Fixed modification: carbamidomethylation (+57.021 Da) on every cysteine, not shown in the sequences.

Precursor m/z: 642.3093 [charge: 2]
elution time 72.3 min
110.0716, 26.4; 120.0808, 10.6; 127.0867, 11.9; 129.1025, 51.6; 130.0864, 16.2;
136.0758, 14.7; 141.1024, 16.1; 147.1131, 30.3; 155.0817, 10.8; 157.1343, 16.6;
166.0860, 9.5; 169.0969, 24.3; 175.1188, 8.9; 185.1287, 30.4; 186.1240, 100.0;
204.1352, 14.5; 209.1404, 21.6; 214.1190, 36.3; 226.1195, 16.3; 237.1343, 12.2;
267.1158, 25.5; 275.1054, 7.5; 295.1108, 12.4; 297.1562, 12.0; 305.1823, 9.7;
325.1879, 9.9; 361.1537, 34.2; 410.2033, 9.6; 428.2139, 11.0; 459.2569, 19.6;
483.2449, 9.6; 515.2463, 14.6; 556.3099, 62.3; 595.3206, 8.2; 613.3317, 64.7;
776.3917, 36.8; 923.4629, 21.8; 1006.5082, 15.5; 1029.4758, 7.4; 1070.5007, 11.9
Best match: NVM(+15.99)FYGPPGTGK
Assignment confidence: firm
Modifications: oxidation on M3
Molecular formula: C58H86N14O17S
Share of listed intensity explained: 71%
Protein match: ATPase family AAA domain-containing protein 3 (atad-3, Q20748)
Protein positions: 344-355
Fragment matches: 120.08 immonium F | 127.09 internal-GP-CO | 129.10 y1-H2O | 130.09 y1-NH3 | 136.08 immonium Y | 147.11 y1 | 155.08 internal-GP | 186.12 a2 | 204.14 y2 | 214.12 b2 | 267.12 internal-M(+15.99)F-CO | 295.11 internal-M(+15.99)F | 297.16 b3-CH4SO | 305.18 y3 | 361.15 b3 | 410.20 internal-PPGTG | 459.26 y5 | 556.31 y6 | 595.32 y7-H2O | 613.33 y7 | 776.39 y8 | 923.46 y9 | 1070.50 y10

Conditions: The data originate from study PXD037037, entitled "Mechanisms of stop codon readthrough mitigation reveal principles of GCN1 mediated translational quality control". Species listed for the study: Caenorhabditis elegans and Homo sapiens. Proteins were proteolysed with trypsin. Instrument: Q Exactive HF, HCD.